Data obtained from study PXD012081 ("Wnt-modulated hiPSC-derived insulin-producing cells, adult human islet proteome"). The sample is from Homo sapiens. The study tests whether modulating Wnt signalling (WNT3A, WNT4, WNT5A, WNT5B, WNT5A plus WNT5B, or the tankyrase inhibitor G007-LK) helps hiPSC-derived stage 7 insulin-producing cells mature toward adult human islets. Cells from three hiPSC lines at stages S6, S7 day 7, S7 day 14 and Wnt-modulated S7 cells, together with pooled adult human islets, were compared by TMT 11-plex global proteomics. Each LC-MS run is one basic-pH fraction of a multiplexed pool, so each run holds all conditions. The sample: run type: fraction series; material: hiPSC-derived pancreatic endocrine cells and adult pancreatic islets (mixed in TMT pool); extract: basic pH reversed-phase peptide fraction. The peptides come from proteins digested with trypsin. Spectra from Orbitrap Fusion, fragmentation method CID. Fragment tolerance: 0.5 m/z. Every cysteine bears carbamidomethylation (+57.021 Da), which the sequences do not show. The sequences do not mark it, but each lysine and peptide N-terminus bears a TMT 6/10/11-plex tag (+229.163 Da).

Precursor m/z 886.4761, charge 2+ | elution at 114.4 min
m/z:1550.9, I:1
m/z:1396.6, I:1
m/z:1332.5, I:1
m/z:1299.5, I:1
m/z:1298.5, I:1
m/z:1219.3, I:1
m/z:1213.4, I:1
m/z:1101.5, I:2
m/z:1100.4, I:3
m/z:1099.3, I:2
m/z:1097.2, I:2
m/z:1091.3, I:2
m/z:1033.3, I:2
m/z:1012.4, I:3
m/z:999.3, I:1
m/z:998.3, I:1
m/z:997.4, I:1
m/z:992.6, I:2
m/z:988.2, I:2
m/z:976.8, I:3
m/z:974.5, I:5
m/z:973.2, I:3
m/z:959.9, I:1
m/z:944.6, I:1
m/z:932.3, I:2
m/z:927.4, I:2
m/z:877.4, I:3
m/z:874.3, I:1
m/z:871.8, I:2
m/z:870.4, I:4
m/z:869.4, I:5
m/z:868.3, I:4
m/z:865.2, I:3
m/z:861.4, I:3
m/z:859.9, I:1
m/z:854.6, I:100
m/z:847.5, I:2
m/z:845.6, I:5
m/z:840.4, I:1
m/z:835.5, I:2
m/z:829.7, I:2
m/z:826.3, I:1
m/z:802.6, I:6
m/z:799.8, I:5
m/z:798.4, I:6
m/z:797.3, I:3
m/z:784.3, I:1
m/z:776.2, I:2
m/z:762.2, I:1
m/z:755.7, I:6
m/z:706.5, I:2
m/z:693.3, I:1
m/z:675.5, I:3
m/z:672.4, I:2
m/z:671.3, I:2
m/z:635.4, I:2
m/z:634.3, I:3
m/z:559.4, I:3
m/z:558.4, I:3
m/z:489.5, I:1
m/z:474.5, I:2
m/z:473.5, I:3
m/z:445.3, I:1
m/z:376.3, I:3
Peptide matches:
1) TSFQM[Oxidation]AGEWLK	90%
PTMs: oxidation on M5
Precursor error: -0.2 ppm
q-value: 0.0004
Species: Homo sapiens
Observed mass: 1770.938 Da
Ion assignments: 376.3 y1 | 861.4 y5